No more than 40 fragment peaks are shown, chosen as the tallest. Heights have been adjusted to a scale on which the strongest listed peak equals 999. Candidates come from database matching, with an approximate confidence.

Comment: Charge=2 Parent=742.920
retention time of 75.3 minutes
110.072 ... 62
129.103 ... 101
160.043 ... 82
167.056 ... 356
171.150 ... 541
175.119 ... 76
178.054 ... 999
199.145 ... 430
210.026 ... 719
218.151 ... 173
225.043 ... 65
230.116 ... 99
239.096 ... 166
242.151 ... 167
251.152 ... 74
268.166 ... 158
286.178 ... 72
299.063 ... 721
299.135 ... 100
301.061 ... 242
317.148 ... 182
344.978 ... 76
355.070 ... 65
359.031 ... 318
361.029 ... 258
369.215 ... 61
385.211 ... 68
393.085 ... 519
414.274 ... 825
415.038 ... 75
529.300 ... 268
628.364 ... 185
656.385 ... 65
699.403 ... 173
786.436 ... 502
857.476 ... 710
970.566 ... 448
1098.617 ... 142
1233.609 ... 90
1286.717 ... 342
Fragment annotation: y2 +AK = 218.151, y4 +PV = 414.274, y5 +D = 529.300, y10 = 970.566, y11 +Q = 1098.617, y13 +ST = 1286.717, b2 +VV = 199.145, b3 +S = 286.178, b6 +TQL = 628.364, b7 +A = 699.403, b8 +S = 786.436, b9 +A = 857.476, y1-18 = 129.103, y8-17^2+ = 385.211, b3-18 = 268.166, b4-18 = 369.215, a2 = 171.150, internal TQ = 230.116, internal QL = 242.151, internal STQ-18 = 299.135, internal STQ = 317.148
Likeliest peptide: VVSTQLASAVDPVAK (0.99)
Modifications: none
Molecular formula: C65H113N17O22
Explained intensity: 53%
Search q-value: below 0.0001

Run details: Proteolysis: trypsin. The instrument was Q Exactive.